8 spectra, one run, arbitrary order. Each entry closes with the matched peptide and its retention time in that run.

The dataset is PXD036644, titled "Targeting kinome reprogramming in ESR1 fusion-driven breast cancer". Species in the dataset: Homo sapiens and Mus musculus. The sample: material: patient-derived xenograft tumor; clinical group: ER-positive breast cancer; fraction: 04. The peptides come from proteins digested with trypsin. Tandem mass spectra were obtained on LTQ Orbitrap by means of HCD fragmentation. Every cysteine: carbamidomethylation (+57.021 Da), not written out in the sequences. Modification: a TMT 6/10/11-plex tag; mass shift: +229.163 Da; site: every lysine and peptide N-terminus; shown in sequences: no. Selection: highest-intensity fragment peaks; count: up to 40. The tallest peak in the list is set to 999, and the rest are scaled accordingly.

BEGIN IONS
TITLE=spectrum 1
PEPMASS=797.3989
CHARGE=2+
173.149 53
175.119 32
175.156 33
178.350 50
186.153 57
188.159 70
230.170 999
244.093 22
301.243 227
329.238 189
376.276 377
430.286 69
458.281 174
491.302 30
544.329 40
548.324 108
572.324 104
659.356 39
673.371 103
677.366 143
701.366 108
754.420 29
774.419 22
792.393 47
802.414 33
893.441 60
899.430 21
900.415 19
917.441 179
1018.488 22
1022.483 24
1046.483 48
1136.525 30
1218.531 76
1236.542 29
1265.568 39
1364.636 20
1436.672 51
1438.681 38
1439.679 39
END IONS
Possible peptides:
1. VENETDEGDK: 99%
Fragment matches: y1 (376.28) | y2 (491.30) | y3 (548.32) | y4 (677.37) | y5 (792.39) | y6 (893.44) | y7 (1022.48) | y8 (1136.53) | y9 (1265.57) | b1 (329.24) | b2 (458.28) | b3 (572.32) | b4 (701.37) | b5 (802.41) | b6 (917.44) | b7 (1046.48) | b9 (1218.53) | y4-H2O (659.36) | b6-H2O (899.43) | b6-NH3 (900.42) | a1 (301.24) | a2 (430.29) | a3 (544.33) | a4 (673.37) | a5 (774.42) | a7 (1018.49) | EN internal (244.09) | intact tag (230.17)
Recorded at 31.4 min

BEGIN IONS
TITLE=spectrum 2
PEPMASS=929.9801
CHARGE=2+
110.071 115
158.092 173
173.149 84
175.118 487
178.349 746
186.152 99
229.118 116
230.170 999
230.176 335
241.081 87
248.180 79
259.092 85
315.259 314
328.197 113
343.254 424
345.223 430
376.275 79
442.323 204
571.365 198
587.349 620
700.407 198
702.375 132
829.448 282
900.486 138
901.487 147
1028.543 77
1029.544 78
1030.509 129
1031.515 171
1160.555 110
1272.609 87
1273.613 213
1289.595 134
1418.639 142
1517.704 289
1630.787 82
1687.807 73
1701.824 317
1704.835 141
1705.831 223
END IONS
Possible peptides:
1. IVEEEAQEDLEGLR: 99%
Fragment matches: y1 (175.12) | y3 (345.22) | y5 (587.35) | y6 (702.38) | y9 (1030.51) | b1 (343.25) | b2 (442.32) | b3 (571.37) | b4 (700.41) | b5 (829.45) | b6 (900.49) | b7 (1028.54) | b9 (1272.61) | y1-NH3 (158.09) | y3-NH3 (328.20) | a1 (315.26) | VE internal (229.12) | EE-H2O internal (241.08) | EE internal (259.09) | intact tag (230.17) | b6 13C (901.49) | b7 13C (1029.54)
Recorded at 70.7 min

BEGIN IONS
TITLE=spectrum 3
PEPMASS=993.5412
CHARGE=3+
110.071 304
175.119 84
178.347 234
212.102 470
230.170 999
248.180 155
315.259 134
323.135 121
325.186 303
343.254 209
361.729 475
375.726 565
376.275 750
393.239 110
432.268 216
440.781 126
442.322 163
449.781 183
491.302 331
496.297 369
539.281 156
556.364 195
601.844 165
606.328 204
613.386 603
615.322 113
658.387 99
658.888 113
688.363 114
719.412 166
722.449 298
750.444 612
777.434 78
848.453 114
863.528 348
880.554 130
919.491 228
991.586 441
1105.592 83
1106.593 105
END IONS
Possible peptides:
1. IVNGHLQPNLVDLCASVAELDDK: 99%
Fragment matches: y1 (376.28) | y2 (491.30) | y3 (606.33) | y4 (719.41) | y5 (848.45) | y6 (919.49) | y8 (1105.59) | b1 (343.25) | b2 (442.32) | b3 (556.36) | b4 (613.39) | b5 (750.44) | b5++ (375.73) | b6 (863.53) | b6++ (432.27) | b7 (991.59) | b7++ (496.30) | b9++ (601.84) | b10++ (658.39) | a1 (315.26) | a5 (722.45) | PN internal (212.10) | PNL internal (325.19) | PNLVD internal (539.28) | immonium H (110.07) | intact tag (230.17) | b10++ 13C (658.89) | y8 13C (1106.59)
Recorded at 93.4 min

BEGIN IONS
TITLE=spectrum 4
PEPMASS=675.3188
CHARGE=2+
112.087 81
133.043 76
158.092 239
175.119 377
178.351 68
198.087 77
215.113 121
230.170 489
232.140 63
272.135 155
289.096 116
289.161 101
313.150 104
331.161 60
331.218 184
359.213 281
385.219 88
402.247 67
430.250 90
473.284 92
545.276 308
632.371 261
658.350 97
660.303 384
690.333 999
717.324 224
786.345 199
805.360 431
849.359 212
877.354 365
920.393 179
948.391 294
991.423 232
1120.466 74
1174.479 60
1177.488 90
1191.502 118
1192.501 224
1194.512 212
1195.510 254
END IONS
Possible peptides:
1. EADDGCALGGR: 99%
Fragment matches: y1 (175.12) | y2 (232.14) | y3 (289.16) | y4 (402.25) | y5 (473.28) | y7 (690.33) | y8 (805.36) | y9 (920.39) | y10 (991.42) | b1 (359.21) | b2 (430.25) | b3 (545.28) | b4 (660.30) | b5 (717.32) | b6 (877.35) | b7 (948.39) | y1-NH3 (158.09) | y2-NH3 (215.11) | y3-NH3 (272.14) | y4-NH3 (385.22) | a1 (331.22) | a6 (849.36) | GCA internal (289.10) | immonium R-NH3 (112.09) | immonium C(cam) (133.04) | intact tag (230.17)
Recorded at 29.5 min

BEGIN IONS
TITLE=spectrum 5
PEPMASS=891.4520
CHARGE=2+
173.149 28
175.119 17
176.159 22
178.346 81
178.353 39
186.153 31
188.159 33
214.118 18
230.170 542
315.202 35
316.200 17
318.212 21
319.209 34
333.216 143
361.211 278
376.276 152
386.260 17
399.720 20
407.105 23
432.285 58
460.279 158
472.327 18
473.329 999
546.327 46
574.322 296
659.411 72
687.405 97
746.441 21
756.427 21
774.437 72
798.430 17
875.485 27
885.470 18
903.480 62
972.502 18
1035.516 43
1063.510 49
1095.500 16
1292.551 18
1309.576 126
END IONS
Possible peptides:
1. MVNLSECMDPK: 99%
Fragment matches: y1 (376.28) | y2 (473.33) | y7 (1095.50) | b1 (361.21) | b2 (460.28) | b3 (574.32) | b4 (687.41) | b5 (774.44) | b6 (903.48) | b7 (1063.51) | b9 (1309.58) | b5-H2O (756.43) | b6-H2O (885.47) | b9-NH3 (1292.55) | a1 (333.22) | a2 (432.29) | a3 (546.33) | a4 (659.41) | a5 (746.44) | a6 (875.49) | a7 (1035.52) | VN internal (214.12) | CMD internal (407.11) | intact tag (230.17)
Recorded at 66.2 min

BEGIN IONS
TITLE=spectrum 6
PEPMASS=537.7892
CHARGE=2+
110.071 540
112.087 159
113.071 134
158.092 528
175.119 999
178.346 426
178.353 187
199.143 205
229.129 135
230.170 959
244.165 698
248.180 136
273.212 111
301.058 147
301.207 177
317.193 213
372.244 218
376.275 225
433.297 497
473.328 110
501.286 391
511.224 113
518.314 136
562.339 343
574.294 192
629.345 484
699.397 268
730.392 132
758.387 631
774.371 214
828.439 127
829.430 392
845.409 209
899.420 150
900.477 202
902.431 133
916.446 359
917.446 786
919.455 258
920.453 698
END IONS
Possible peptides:
1. AAEQEAAR: 99%
Fragment matches: y1 (175.12) | y3 (317.19) | y5 (574.29) | y7 (774.37) | b1 (301.21) | b2 (372.24) | b3 (501.29) | b4 (629.35) | b5 (758.39) | b6 (829.43) | y1-NH3 (158.09) | y2-NH3 (229.13) | a1 (273.21) | a5 (730.39) | immonium R-NH3 (112.09) | intact tag (230.17)
Recorded at 21.5 min

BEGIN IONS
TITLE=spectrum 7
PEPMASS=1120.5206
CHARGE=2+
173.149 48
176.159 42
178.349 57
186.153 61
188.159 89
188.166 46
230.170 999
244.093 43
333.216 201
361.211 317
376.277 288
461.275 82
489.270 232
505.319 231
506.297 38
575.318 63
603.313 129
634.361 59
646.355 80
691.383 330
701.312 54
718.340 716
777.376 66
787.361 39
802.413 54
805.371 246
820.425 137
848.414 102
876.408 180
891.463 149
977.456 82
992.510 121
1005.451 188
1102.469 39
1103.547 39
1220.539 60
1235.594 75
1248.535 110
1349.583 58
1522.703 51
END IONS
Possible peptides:
1. MQNDSAENETAEGEEK: 99%
Fragment matches: y1 (376.28) | y2 (505.32) | y3 (634.36) | y4 (691.38) | y5 (820.43) | y6 (891.46) | y7 (992.51) | y9 (1235.59) | y12 (1522.70) | b1 (361.21) | b2 (489.27) | b3 (603.31) | b4 (718.34) | b5 (805.37) | b6 (876.41) | b7 (1005.45) | b9 (1248.54) | b10 (1349.58) | y5-H2O (802.41) | y8-H2O (1103.55) | b4-NH3 (701.31) | b5-H2O (787.36) | b8-NH3 (1102.47) | a1 (333.22) | a2 (461.28) | a3 (575.32) | a5 (777.38) | a6 (848.41) | a7 (977.46) | a9 (1220.54) | EN internal (244.09) | intact tag (230.17)
Recorded at 34.1 min

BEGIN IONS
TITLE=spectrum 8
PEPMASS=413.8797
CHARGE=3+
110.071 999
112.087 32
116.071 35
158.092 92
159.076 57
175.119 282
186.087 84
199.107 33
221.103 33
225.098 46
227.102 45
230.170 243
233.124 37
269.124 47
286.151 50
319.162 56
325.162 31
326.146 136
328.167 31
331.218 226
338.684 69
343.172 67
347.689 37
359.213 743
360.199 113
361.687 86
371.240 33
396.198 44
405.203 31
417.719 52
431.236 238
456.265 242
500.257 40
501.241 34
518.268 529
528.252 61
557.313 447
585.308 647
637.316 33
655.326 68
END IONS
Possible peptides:
1. EPEHSAGQR: 99%
Fragment matches: y1 (175.12) | y3 (360.20) | y4 (431.24) | y5 (518.27) | y6 (655.33) | y6++ (328.17) | b1 (359.21) | b2 (456.27) | b3 (585.31) | b4++ (361.69) | b5++ (405.20) | y1-NH3 (158.09) | y2-NH3 (286.15) | y3-NH3 (343.17) | y5-H2O (500.26) | y5-NH3 (501.24) | y6-H2O (637.32) | y6-H2O++ (319.16) | b5-H2O++ (396.20) | a1 (331.22) | a3 (557.31) | SA internal (159.08) | GQ internal (186.09) | PE-CO internal (199.11) | HS internal (225.10) | PE internal (227.10) | immonium H (110.07) | immonium R-NH3 (112.09) | intact tag (230.17)
Recorded at 19.0 min